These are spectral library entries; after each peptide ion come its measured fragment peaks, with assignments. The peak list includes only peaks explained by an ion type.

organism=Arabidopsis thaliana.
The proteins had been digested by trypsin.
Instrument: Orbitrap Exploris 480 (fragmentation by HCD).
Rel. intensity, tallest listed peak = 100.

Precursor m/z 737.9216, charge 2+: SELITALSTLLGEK
129.102	71	y1-H2O
130.086	29	y1-NH3
147.112	51	y1
217.081	100	b2
330.165	73	b3
333.174	29	y3
747.423	54	y7
860.516	25	y8
931.546	42	y9
1032.598	91	y10
Probability correct: 0.99